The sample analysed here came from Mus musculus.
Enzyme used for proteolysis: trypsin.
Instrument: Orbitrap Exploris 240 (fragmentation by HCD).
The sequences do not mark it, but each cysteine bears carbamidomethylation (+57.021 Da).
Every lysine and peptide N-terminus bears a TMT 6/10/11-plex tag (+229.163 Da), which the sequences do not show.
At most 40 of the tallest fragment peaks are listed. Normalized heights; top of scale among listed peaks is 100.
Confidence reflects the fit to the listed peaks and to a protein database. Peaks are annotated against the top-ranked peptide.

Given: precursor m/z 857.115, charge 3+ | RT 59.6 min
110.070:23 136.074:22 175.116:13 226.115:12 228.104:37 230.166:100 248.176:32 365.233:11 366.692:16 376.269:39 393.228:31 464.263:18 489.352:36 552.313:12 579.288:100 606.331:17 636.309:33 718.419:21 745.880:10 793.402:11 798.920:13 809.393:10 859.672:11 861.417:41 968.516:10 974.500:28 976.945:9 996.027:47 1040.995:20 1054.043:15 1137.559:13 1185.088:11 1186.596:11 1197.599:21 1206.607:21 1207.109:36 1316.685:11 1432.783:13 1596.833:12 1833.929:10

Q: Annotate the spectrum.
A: y1 = 376.269, y2 = 489.352, y4 = 718.419, y7++ = 552.313, y10 = 1432.783, y15++ = 996.027, b1 = 393.228, b2 = 464.263, b3 = 579.288, b4 = 636.309, b6 = 861.417, b7 = 974.500, b8 = 1137.559, b16++ = 1040.995, y9-NH3 = 1316.685, a1 = 365.233, int. PQ = 226.115, imm(Y) = 136.074, whole tag = 230.166

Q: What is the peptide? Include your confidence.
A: YADGPQLYVTEQTRNDIK
Confidence in the match: secure

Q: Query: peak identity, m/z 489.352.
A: That peak, m/z 489.352, is y2: the last 2 residues (IK), charge 1+.

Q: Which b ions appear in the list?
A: b1, b2, b3, b4, b6, b7, b8 and b16.

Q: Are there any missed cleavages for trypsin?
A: Count: 1. Location: after R14.